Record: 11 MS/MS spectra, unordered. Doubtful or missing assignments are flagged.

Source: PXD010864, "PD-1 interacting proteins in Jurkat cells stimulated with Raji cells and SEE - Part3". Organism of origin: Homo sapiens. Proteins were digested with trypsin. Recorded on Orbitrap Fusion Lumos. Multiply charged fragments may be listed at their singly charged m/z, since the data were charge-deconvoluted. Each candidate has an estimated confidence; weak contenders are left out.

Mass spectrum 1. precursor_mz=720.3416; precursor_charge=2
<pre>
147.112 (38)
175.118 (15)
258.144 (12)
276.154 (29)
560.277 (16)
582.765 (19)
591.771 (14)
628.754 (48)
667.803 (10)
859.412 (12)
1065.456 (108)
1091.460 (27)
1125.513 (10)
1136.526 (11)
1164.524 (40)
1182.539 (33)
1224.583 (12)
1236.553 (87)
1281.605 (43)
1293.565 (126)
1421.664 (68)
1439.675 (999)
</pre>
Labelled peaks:
mz,ion
147.112,y(1) +K
276.154,y(2) +E
859.412,y(7)
1125.513,y(9) +HE
1182.539,y(10) +G
591.771,y(10)^2+
1281.605,y(11) +V
258.144,b(3) +SAV
1065.456,b(10)
1164.524,b(11) +V
582.765,b(11)^2+
1293.565,b(12) +E
1136.526,a(11)
1439.675,precursor
Peptide matches:
- SAVGHEYVAEVEK and a sodium ion in place of a proton (+21.982 Da), position not fixed by the fragments: 90%
From protein: Hematopoietic lineage cell-specific protein (HCLS1, P14317); Position in protein: 97-109

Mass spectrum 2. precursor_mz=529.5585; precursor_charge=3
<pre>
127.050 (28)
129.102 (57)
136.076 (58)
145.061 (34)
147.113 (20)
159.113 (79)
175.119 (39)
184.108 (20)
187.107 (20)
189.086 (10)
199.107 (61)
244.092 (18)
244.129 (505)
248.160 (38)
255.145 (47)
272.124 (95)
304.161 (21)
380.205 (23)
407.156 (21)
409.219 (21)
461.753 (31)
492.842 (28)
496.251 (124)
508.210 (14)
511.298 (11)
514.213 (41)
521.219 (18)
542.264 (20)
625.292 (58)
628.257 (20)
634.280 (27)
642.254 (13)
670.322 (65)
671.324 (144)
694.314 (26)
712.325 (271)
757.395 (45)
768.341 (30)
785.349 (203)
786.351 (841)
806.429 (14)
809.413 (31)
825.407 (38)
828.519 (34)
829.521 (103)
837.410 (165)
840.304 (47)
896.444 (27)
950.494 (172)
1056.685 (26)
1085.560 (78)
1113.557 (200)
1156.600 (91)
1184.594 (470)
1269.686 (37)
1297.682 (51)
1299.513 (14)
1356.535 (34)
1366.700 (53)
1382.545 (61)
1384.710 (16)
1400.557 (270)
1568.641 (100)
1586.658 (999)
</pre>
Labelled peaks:
mz,ion
175.119,y(1) +R
304.161,y(2) +E
634.280,y(5) +SNE
1299.513,y(11)
1400.557,y(12) +T
187.107,b(2) +SV
840.304,b(8)
1382.545,y(12)-H2O
159.113,a(2)
1586.658,precursor
Peptide matches:
- SVTEQGAELSNEER, carrying a calcium ion in place of two protons (+37.947 Da) at an undetermined site: 35%

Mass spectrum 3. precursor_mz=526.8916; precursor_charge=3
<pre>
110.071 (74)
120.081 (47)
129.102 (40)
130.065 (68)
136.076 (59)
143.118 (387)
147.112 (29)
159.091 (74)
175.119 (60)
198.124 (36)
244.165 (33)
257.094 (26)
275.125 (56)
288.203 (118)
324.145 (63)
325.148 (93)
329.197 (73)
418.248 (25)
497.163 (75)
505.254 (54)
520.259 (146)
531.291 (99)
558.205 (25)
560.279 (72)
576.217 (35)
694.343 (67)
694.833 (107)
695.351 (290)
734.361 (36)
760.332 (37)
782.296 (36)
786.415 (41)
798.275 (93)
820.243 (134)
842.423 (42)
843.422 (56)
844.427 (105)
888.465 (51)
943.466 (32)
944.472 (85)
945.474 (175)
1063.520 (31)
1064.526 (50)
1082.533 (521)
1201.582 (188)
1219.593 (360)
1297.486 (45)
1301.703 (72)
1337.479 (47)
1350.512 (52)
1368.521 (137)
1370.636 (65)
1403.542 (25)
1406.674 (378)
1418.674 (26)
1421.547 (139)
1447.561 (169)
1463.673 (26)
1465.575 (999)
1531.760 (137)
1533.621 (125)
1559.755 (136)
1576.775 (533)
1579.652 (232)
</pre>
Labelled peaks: no assignments
Peptide matches: unidentified

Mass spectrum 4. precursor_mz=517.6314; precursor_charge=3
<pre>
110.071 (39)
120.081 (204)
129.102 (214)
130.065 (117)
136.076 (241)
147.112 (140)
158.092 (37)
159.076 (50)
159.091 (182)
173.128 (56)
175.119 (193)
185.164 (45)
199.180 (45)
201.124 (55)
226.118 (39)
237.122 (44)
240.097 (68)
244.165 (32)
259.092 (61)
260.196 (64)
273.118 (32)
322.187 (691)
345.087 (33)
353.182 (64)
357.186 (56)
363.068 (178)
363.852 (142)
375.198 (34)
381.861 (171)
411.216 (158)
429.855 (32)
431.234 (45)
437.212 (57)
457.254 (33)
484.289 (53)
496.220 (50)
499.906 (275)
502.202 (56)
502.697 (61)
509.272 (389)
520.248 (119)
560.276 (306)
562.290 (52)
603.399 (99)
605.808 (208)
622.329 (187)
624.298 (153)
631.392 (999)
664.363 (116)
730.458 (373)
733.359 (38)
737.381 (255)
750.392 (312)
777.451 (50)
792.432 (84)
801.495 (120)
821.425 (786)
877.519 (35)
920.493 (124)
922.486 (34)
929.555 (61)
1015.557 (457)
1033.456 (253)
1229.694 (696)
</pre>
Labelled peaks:
mz,ion
175.119,y(1) +R
322.187,y(2) +F
437.212,y(3) +D
622.329,y(4) +K(cam)
750.392,y(5) +Q
821.425,y(6) +A
411.216,y(6)^2+
920.493,y(7) +V
631.392,b(5)
730.458,b(6) +V
801.495,b(7) +A
929.555,b(8) +Q
1229.694,b(10) +K(cam)D
158.092,y(1)-NH3
733.359,y(5)-NH3
1015.557,y(8)-H2O
603.399,a(5)
484.289,internal VAQK(cam)
120.081,imm(F)
Peptide matches:
- RLTFLVAQK(cam)DFR: 75%

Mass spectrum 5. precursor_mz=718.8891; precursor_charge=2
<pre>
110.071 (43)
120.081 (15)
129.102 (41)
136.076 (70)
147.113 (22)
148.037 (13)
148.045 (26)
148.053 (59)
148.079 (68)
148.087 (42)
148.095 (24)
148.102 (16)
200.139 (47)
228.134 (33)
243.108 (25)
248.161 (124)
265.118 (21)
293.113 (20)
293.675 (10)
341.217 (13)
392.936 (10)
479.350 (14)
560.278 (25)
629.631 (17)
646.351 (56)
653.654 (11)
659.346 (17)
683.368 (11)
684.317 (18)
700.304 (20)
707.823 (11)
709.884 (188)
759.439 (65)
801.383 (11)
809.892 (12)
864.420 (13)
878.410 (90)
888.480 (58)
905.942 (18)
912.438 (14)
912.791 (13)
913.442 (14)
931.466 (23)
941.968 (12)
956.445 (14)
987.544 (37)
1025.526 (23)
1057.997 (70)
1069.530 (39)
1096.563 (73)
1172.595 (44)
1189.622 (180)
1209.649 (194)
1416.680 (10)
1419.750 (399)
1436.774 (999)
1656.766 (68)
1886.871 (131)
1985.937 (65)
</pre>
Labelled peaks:
mz,ion
147.113,y(1) +K
248.161,y(2) +T
912.438,y(8)
1025.526,y(9) +L
1096.563,y(10) +A
1209.649,y(11) +L
228.134,b(2) +QV
341.217,b(3) +L
1189.622,b(11)
129.102,y(1)-H2O
646.351,y(12)-NH3^2+
1172.595,b(11)-NH3
200.139,a(2)
709.884,precursor-H2O^2+
1436.774,precursor
913.442,y(8) M+1
Peptide matches:
- QVLALQSQLADTK and a sodium ion in place of a proton (+21.982 Da), position not fixed by the fragments: 90%
From protein: Myosin-10 (MYH10, P35580); Position in protein: 1365-1377

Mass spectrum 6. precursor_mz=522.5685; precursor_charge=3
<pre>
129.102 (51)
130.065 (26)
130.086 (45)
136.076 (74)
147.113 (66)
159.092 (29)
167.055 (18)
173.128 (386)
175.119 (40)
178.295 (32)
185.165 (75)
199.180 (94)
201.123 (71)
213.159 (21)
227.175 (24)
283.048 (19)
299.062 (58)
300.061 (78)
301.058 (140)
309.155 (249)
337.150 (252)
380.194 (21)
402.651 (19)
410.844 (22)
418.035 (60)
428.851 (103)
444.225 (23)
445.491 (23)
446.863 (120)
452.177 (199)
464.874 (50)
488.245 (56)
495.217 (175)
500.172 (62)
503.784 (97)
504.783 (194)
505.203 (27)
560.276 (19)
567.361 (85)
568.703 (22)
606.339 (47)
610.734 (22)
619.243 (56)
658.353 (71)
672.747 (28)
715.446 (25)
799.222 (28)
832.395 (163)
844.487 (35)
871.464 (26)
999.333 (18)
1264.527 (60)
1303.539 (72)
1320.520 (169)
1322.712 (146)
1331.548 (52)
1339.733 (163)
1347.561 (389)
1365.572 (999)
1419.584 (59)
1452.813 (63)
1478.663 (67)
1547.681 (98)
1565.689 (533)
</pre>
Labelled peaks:
mz,ion
147.113,y(1) +K
567.361,y(5)
1264.527,y(10)
1365.572,y(11) +T
1478.663,y(12) +L
201.123,b(2) +SL
999.333,b(8)
568.703,b(9)^2+ +H
1320.520,b(11) +LA
1419.584,b(12) +V
129.102,y(1)-H2O
130.086,y(1)-NH3
1347.561,y(11)-H2O
173.128,a(2)
1565.689,precursor
495.217,internal EDHL
159.092,imm(W)
Peptide matches:
- SLTNDWEDHLAVK, carrying a calcium ion in place of two protons (+37.947 Da) at an undetermined site: 90%

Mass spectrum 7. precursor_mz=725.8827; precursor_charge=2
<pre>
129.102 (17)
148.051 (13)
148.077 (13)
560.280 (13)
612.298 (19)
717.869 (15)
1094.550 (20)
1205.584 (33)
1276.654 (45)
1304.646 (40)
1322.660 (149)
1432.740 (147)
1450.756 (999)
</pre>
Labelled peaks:
mz,ion
1094.550,y(9)
612.298,y(10)^2+ +E
1322.660,y(11) +V
1205.584,b(10)
1304.646,b(11) +V
129.102,y(1)-H2O
1276.654,a(11)
1450.756,precursor
Peptide matches:
- KVEAQLQELQVK and a calcium ion in place of two protons (+37.947 Da), position not fixed by the fragments: 40%

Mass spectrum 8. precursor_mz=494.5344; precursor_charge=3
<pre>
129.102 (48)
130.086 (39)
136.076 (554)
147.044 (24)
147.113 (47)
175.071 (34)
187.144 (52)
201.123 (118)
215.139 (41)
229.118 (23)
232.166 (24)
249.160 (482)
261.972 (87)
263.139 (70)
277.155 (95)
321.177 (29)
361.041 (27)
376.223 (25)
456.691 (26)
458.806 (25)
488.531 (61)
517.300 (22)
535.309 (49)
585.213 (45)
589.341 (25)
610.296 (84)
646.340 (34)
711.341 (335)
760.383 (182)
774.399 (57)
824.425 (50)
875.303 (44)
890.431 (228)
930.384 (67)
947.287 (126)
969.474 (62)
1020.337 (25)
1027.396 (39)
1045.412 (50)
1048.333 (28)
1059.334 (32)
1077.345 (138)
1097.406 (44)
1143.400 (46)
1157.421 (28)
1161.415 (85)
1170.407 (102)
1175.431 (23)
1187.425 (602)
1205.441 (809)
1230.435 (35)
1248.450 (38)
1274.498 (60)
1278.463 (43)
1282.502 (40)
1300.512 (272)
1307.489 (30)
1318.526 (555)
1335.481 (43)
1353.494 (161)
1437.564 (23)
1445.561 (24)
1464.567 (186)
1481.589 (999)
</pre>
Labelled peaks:
mz,ion
147.113,y(1) +K
321.177,y(3) +SS
535.309,y(5) +TI
1045.412,y(9)
1205.441,y(10) +C(cam)
1318.526,y(11) +I
277.155,b(2) +YI
947.287,b(7)
1048.333,b(8) +T
1161.415,b(9) +I
1248.450,b(10) +S
1335.481,b(11) +S
129.102,y(1)-H2O
130.086,y(1)-NH3
517.300,y(5)-H2O
760.383,y(7)-H2O
1027.396,y(9)-H2O
1187.425,y(10)-H2O
1300.512,y(11)-H2O
1143.400,b(9)-H2O
1230.435,b(10)-H2O
249.160,a(2)
1020.337,a(8)
1307.489,a(11)
488.531,precursor-H2O^3+
1481.589,precursor
175.071,internal SS
187.144,internal TI-CO
201.123,internal IS
215.139,internal TI
136.076,imm(Y)
Peptide matches:
- YIC(cam)DNQDTISSK with a calcium ion in place of two protons (+37.947 Da) (unlocalised): 90%
From protein: Albumin (ALB, P02769); Position in protein: 286-297

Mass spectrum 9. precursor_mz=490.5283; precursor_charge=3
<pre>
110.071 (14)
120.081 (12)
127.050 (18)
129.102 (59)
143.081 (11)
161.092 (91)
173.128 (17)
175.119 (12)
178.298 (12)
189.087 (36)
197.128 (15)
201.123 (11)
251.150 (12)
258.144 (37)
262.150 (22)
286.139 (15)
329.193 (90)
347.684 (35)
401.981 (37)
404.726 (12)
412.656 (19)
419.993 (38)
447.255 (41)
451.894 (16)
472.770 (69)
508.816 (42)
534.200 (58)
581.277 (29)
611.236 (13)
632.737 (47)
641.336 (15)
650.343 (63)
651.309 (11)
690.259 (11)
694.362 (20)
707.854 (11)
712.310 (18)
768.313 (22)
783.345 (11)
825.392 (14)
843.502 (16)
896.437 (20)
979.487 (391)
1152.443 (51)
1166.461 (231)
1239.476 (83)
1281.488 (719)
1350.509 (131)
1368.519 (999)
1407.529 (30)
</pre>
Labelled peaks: no assignments
Peptide matches: no reliable match

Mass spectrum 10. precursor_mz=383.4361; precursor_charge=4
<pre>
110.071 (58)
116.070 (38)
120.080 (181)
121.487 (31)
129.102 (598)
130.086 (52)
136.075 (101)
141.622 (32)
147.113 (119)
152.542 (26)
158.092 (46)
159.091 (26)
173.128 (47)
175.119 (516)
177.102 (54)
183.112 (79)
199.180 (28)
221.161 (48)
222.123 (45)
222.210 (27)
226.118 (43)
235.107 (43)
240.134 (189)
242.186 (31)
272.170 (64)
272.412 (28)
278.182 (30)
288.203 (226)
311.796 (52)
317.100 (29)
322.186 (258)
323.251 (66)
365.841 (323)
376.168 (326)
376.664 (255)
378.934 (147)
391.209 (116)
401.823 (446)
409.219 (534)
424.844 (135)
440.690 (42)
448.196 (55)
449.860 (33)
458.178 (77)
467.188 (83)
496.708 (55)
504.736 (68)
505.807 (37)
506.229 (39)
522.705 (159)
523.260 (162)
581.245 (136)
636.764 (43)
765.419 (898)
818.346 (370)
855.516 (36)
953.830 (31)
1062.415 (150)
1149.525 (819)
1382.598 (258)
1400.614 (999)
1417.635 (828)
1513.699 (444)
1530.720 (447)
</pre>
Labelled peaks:
mz,ion
175.119,y(1) +R
322.186,y(2) +F
409.219,y(3) +S
523.260,y(4) +N
467.188,y(7)^2+ +D(ca)EK
311.796,y(7)^3+
1062.415,y(8) +E
581.245,y(9)^2+ +V
1417.635,y(11) +KQ
242.186,b(2) +LK
376.168,b(6)^2+
440.690,b(7)^2+ +E
504.736,b(8)^2+ +K
158.092,y(1)-NH3
391.209,y(3)-H2O
522.705,y(8)-H2O^2+
636.764,y(10)-NH3^2+
1400.614,y(11)-NH3
378.934,precursor-H2O^4+
1530.720,precursor
235.107,internal SF
120.080,imm(F)
Peptide matches:
- LKQVEDEKNSFR with a calcium ion in place of two protons (+37.947 Da) (unlocalised): 90%
From protein: Myosin-9 (MYH9, P35579); Position in protein: 1331-1342

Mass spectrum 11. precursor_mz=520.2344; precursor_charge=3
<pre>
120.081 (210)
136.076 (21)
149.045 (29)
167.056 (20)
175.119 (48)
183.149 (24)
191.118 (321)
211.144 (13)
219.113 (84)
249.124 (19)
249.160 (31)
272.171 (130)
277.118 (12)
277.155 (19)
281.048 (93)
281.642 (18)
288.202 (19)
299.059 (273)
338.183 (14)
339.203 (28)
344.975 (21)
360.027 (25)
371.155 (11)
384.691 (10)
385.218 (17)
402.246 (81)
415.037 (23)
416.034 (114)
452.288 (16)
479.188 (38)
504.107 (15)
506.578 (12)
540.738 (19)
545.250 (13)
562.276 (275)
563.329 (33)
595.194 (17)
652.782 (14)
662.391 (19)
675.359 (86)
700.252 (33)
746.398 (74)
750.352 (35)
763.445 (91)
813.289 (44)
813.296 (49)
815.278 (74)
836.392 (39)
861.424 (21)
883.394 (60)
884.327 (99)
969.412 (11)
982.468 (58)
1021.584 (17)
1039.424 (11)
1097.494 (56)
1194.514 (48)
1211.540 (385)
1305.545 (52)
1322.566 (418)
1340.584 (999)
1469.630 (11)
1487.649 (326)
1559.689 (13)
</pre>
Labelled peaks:
mz,ion
175.119,y(1) +R
288.202,y(2) +L
402.246,y(3) +N
562.276,y(4) +C(cam)
281.642,y(4)^2+
675.359,y(5) +L
338.183,y(5)^2+
746.398,y(6) +A
883.394,y(7) +D(na)
982.468,y(8) +V
1097.494,y(9) +D
1211.540,y(10) +N
1340.584,y(11) +E
1487.649,y(12) +F
219.113,b(2) +AF
813.296,b(7)
884.327,b(8) +A
385.218,y(3)-NH3
545.250,y(4)-NH3
540.738,y(9)-NH3^2+
1194.514,y(10)-NH3
1322.566,y(11)-H2O
1469.630,y(12)-H2O
191.118,a(2)
249.124,internal FE-CO
277.118,internal FE
120.081,imm(F)
Peptide matches:
- AFENDVDALC(cam)NLR with a sodium ion in place of a proton (+21.982 Da); the site is not settled: 90%
From protein: Propionyl-CoA carboxylase beta chain, mitochondrial (PCCB, P05166); Position in protein: 260-272